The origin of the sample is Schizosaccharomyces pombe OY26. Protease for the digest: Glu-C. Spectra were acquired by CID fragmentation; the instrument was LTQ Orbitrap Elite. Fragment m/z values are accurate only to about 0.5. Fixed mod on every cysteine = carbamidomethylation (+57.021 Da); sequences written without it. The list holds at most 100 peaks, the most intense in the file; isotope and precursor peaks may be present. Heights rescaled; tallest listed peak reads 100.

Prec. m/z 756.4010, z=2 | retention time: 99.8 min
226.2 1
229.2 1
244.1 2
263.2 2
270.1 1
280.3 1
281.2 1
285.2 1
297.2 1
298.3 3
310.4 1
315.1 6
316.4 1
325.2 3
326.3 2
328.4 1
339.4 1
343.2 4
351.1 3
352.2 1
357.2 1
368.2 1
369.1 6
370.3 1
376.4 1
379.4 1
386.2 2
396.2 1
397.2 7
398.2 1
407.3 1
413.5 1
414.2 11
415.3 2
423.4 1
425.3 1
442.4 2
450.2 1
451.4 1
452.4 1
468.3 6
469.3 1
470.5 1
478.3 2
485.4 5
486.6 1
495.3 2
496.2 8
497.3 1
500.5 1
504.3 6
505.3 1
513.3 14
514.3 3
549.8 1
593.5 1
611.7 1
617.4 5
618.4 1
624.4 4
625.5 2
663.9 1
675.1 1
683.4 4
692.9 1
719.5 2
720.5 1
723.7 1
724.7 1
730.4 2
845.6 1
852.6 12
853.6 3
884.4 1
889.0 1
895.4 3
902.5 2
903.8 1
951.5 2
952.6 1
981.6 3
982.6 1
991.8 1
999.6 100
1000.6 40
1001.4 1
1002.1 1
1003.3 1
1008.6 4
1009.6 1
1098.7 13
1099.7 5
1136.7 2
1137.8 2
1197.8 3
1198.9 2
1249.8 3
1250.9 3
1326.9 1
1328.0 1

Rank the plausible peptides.
ANEVVPGDILKLDE (very strong)

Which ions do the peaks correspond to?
[(315.1, "b3"), (397.2, "b4-NH3"), (398.2, "b4-NH3+i"), (414.2, "b4"), (415.3, "b4+i"), (485.4, "a5"), (496.2, "b5-NH3"), (497.3, "b5-NH3+i"), (504.3, "y4"), (505.3, "y4+i"), (513.3, "b5"), (514.3, "b5+i"), (617.4, "y5"), (618.4, "y5+i"), (730.4, "y6"), (895.4, "b9"), (902.5, "y8"), (981.6, "y9-H2O"), (999.6, "y9"), (1000.6, "y9+i"), (1008.6, "b10"), (1009.6, "b10+i"), (1098.7, "y10"), (1099.7, "y10+i"), (1197.8, "y11"), (1198.9, "y11+i"), (1249.8, "b12")]

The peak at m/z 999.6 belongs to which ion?
The identity of the m/z 999.6 peak is y9: the last 9 residues (PGDILKLDE), charge 1+.